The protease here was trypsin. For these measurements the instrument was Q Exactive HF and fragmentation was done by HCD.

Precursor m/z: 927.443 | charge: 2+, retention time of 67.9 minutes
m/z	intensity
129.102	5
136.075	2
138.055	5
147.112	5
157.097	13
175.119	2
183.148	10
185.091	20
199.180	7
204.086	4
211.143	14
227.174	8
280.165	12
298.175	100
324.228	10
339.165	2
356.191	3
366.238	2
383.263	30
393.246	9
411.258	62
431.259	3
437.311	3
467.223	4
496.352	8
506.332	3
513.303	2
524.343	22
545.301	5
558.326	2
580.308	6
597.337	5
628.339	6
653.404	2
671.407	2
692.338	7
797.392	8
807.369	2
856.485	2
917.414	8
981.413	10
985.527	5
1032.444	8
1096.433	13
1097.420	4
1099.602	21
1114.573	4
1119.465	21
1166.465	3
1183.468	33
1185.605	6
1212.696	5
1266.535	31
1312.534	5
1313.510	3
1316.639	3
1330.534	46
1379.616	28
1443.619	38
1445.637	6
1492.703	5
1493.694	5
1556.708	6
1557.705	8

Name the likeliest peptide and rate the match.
{"SPLIIFSDC[Propionamide]DM[Oxidation]NNAVK": 0.99}

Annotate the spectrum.
y1-18 at 129.102; y1 at 147.112; a2 at 157.097; internal PL-28 at 183.148; b2 at 185.091; internal LI-28 at 199.180; internal PL at 211.143; internal LI at 227.174; b3-18 at 280.165; b3 at 298.175; internal PLI at 324.228; a4 at 383.263; b4-18 at 393.246; b4 at 411.258; y4 at 431.259; internal PLII at 437.311; a5 at 496.352; b5-18 at 506.332; b5 at 524.343; y5 at 545.301; y6-64 at 628.339; b6-18 at 653.404; b6 at 671.407; y6 at 692.338; y7 at 807.369; y8-64 at 917.414; y8 at 981.413; y9-64 at 1032.444; y9 at 1096.433; y10-64 at 1119.465; y10 at 1183.468; y11-64 at 1266.535; y11-18 at 1312.534; y11-17 at 1313.510; y11 at 1330.534; y12-64 at 1379.616; y12 at 1443.619; y13-64 at 1492.703; y13-64 13C at 1493.694; y13 at 1556.708; y13 13C at 1557.705

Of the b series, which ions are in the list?
b2, b3, b4, b5 and b6.

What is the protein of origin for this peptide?
4-trimethylaminobutyraldehyde dehydrogenase (ALDH9A1, P49189), residues 259 to 274.

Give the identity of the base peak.
The ion b3 accounts for m/z 298.175: the first 3 residues (SPL), charge 1+.